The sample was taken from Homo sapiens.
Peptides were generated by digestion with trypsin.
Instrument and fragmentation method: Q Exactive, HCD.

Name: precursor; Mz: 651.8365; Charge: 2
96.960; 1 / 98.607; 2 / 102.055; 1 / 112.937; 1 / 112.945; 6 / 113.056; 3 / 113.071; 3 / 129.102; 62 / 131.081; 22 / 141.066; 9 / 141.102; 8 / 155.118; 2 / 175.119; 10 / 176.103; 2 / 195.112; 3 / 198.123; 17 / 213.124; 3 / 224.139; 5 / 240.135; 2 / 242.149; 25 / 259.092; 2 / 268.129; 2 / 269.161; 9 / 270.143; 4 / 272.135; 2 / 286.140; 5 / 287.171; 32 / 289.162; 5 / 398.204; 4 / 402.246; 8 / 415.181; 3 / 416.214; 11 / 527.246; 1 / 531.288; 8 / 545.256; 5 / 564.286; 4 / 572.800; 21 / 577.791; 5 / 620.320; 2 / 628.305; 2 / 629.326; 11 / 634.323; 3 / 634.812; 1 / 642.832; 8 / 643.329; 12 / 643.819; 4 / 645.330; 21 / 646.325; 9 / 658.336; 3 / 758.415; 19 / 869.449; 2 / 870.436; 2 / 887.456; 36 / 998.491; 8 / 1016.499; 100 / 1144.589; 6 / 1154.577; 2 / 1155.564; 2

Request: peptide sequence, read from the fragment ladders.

The precursor at m/z 651.8365, charge 2+, has a neutral mass of 1301.658 Da.

The y ladder begins at 19.018 (water plus a proton) and is read from the C-terminus:
y1 175.119: +156.101 = R
y2 289.162: +114.043 = N
y3 402.246: +113.084 = L/I
y4 531.288: +129.042 = E
y5 645.330: +114.042 = N
y6 758.415: +113.085 = L/I
y7 887.456: +129.041 = E
y8 1016.499: +129.043 = E
y9 1144.589: +128.090 = K
Final y -> MH+: 158.08 = T with the terminal +57.02

With a proton (1.007) as the starting point, the b ladder from the N-terminus reads:
b(n) 287.171: +286.164 = an unassigned stretch
b(n) 416.214: +129.043 = E
b(n) 545.256: +129.042 = E
b(n) 658.336: +113.080 = L/I

This spectrum was matched to (cam)-TKEEINELNR, which has a computed mass of 1301.658 Da. The steps do not tell L from I, so the letters chosen there are not shown by the ladders.

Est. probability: 0.85
Ion assignments:
  102.055 Imm-E
  131.081 a1
  175.119 y1
  259.092 EE internal
  269.161 b2-H2O
  270.143 b2-NH3
  272.135 y2-NH3
  287.171 b2
  289.162 y2
  398.204 b3-H2O
  402.246 y3
  416.214 b3
  527.246 b4-H2O
  531.288 y4
  545.256 b4
  564.286 y9-NH3^2
  572.800 y9^2
  628.305 y5-NH3
  642.832 parent-H2O^2
  643.329 parent-H2O^2 M+1
  645.330 y5
  658.336 b5
  758.415 y6
  869.449 y7-H2O
  870.436 y7-NH3
  887.456 y7
  998.491 y8-H2O
  1016.499 y8
  1144.589 y9